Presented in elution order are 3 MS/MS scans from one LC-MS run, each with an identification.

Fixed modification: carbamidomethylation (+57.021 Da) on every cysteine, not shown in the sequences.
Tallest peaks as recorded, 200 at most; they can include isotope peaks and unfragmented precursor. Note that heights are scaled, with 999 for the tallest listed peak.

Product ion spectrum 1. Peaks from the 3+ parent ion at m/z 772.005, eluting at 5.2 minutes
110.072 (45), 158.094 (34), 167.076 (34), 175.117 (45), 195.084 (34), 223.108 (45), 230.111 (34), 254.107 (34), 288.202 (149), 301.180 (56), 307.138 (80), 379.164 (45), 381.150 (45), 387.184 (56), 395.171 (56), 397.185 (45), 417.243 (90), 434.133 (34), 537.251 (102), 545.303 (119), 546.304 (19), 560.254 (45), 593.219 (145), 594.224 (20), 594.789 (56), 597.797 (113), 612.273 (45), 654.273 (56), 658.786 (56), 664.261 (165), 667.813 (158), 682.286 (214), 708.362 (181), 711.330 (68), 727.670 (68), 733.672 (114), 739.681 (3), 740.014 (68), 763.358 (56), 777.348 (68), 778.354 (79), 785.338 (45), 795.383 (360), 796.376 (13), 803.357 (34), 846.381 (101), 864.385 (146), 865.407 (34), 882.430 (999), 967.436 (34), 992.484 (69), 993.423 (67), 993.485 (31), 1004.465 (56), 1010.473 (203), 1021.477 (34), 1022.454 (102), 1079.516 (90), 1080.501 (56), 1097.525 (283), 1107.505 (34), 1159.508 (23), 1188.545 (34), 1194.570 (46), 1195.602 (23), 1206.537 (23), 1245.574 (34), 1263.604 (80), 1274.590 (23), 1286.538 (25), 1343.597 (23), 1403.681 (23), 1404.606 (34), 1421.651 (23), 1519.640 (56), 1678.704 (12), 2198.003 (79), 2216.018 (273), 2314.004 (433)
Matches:
#1 ETGHADAISAS(ph)PSQSSYQELR, fairly confident
Fragment annotation:
175.12 → y1+ +R
288.20 → y2+ +L
417.24 → y3+ +E
545.30 → y4+ +Q
708.36 → y5+ +Y
795.38 → y6+ +S
882.43 → y7+ +S
1010.47 → y8+ +Q
1097.53 → y9+ +S
1194.57 → y10+ +P
597.80 → y10++
1519.64 → y13+ +SAS(ph)
682.29 → b7+
158.09 → y1-NH3+
865.41 → y7-NH3+
992.48 → y8-H2O+
1079.52 → y9-H2O+
1080.50 → y9-NH3+
1263.60 → y11-H3PO4+
593.22 → b6-H2O+
664.26 → b7-H2O+
777.35 → b8-H2O+
864.39 → b9-H2O+
1022.45 → b11-H3PO4+
560.25 → b12-H3PO4++
1206.54 → b13-H3PO4+
667.81 → b14-H3PO4++
1421.65 → b15-H3PO4+
711.33 → b15-H3PO4++
1021.48 → b20-H3PO4++
2314.00 → precursor+
381.15 → GHAD internal
387.18 → DAIS internal
110.07 → H immonium
546.30 → y4+ iso1
594.22 → b6-H2O+ iso1
993.49 → y8-H2O+ iso1

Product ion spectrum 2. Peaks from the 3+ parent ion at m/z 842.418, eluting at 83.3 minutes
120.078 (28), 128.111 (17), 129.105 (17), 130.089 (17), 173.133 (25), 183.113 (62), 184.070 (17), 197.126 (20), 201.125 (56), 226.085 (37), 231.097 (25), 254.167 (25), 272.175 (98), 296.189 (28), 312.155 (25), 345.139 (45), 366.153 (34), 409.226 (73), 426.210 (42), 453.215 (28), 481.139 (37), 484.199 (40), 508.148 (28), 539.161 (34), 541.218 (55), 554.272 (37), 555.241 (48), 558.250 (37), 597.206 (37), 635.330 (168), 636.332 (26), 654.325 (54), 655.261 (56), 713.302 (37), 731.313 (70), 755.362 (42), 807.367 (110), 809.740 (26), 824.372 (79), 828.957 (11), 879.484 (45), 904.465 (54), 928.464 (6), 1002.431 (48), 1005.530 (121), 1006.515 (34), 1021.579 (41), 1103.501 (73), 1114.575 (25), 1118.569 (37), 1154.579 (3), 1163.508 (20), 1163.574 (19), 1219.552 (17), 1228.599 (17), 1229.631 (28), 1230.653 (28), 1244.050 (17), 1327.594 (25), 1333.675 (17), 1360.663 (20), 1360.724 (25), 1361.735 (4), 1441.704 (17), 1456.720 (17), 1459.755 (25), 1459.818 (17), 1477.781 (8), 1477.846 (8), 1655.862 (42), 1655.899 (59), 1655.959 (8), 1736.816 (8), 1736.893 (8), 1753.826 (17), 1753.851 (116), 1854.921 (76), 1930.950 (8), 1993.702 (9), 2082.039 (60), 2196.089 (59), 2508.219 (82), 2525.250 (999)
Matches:
#1 VTENGGLTPVVNQLTSLS(ph)PEHPR, fairly confident
#2 VTENGGLTPVVNQLTS(ph)LSPEHPR, doubtful
Fragment annotation (best match):
272.18 → y2+ +PR
409.23 → y3+ +H
635.33 → y5+ +PE
1002.43 → y8+ +SLS(ph)
1103.50 → y9+ +T
1753.85 → y15+
1854.92 → y16+ +T
2082.04 → y19+ +GGL
2196.09 → y20+ +N
201.13 → b2+ +VT
558.25 → b6+
904.47 → y8-H3PO4+
1005.53 → y9-H3PO4+
1327.59 → y11-NH3+
1360.72 → y12-H3PO4+
1459.76 → y13-H3PO4+
1655.90 → y15-H3PO4+
1736.82 → y15-NH3+
1154.58 → y21-NH3++
183.11 → b2-H2O+
312.16 → b3-H2O+
484.20 → b5-NH3+
541.22 → b6-NH3+
755.36 → b8-NH3+
2525.25 → precursor+
345.14 → TEN internal
636.33 → y5+ iso1
1361.74 → y12-H3PO4+ iso1

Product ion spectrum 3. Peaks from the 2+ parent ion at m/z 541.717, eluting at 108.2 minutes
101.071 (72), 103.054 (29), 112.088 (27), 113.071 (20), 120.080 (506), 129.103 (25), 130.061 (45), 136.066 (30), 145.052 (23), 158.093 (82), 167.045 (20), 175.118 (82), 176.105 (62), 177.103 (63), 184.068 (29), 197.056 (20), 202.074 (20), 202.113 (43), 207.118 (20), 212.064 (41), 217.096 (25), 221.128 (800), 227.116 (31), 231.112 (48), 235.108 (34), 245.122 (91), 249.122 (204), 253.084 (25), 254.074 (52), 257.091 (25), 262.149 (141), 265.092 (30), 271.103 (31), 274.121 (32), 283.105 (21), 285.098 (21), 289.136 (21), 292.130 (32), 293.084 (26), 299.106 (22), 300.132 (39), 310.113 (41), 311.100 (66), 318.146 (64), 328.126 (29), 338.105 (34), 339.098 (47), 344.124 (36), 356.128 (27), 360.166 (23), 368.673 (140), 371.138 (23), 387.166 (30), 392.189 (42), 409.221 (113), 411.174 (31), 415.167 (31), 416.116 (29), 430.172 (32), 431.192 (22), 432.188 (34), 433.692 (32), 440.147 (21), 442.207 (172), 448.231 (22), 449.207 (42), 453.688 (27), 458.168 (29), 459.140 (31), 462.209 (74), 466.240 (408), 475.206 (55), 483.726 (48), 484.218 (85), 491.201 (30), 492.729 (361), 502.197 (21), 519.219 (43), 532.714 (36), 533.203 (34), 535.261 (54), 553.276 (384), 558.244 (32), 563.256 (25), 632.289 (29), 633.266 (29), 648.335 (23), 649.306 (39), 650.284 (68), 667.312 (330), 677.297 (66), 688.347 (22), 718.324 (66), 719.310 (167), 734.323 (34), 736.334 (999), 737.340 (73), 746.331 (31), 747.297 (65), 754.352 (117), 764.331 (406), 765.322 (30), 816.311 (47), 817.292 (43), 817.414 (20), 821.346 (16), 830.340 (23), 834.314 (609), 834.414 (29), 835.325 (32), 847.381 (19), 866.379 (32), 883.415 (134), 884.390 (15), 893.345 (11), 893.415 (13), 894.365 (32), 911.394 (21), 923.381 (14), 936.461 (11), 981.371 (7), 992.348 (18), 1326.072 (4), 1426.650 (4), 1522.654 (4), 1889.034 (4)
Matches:
#1 TFS(ph)NSGFSR, confident
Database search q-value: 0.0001
Fragment annotation:
175.12 → y1+ +R
262.15 → y2+ +S
409.22 → y3+ +F
466.24 → y4+ +G
553.28 → y5+ +S
667.31 → y6+ +N
834.31 → y7+ +S(ph)
981.37 → y8+ +F
491.20 → y8++
249.12 → b2+ +TF
416.12 → b3+ +S(ph)
158.09 → y1-NH3+
245.12 → y2-NH3+
392.19 → y3-NH3+
448.23 → y4-H2O+
449.21 → y4-NH3+
535.26 → y5-H2O+
649.31 → y6-H2O+
650.28 → y6-NH3+
736.33 → y7-H3PO4+
816.31 → y7-H2O+
817.29 → y7-NH3+
368.67 → y7-H3PO4++
883.42 → y8-H3PO4+
442.21 → y8-H3PO4++
231.11 → b2-H2O+
318.15 → b3-H3PO4+
432.19 → b4-H3PO4+
519.22 → b5-H3PO4+
221.13 → a2+
492.73 → precursor-H3PO4++
532.71 → precursor-H2O++
533.20 → precursor-NH3++
217.10 → FS-H2O internal
235.11 → FS internal
292.13 → SGF internal
120.08 → F immonium
737.34 → y7-H3PO4+ iso1

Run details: The protein sample was treated with trypsin for digestion. Instrument | TripleTOF 5600.